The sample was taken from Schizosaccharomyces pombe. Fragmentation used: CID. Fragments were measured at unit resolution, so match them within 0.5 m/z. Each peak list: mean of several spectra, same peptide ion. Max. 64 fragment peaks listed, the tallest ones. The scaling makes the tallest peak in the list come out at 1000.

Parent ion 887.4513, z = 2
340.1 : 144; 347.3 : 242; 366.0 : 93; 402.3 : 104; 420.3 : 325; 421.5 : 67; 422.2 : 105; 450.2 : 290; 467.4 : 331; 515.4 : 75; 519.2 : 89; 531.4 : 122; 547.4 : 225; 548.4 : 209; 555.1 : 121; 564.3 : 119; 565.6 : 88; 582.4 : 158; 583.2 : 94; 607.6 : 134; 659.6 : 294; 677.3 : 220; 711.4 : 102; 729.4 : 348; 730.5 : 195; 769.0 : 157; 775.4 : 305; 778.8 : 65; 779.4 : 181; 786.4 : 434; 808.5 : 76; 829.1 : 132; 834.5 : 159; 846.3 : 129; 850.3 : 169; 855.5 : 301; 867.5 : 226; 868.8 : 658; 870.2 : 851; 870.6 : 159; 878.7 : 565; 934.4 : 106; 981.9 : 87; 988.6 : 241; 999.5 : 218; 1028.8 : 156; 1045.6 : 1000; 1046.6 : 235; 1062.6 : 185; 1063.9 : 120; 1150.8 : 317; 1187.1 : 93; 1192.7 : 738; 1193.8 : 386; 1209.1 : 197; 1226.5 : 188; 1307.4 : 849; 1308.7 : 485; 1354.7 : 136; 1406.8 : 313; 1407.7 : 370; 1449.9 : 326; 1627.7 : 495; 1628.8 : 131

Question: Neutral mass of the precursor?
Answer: In daltons, 1772.888, from (m/z − 1.00728) × 2.

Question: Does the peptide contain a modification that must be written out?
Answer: Yes. Modification(s): carbamidomethylation on C14.

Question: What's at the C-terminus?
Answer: It is lysine (K).

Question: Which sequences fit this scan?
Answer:
* GPNVVDFGVNVQQC[Carbamidomethyl]IK | 99%

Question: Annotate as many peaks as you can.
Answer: [(420.3, "y3"), (775.4, "y6"), (988.6, "y8"), (1045.6, "y9"), (1192.7, "y10"), (1406.8, "y12"), (467.4, "b5"), (582.4, "b6"), (729.4, "b7"), (786.4, "b8"), (999.5, "b10"), (1354.7, "b13"), (1627.7, "b15"), (402.3, "y3-H2O"), (531.4, "y4-NH3"), (450.2, "b5-NH3"), (564.3, "b6-H2O"), (711.4, "b7-H2O"), (867.5, "b9-H2O"), (878.7, "precursor-H2O^2"), (730.5, "b7 isotope"), (1046.6, "y9 isotope"), (1193.8, "y10 isotope"), (1628.8, "b15 isotope")]

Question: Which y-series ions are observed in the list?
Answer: y3, y6, y8, y9, y10 and y12.

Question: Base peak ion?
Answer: The annotation at m/z 1045.6 is y9, which stands for the last 9 residues (GVNVQQCIK), charge 1+.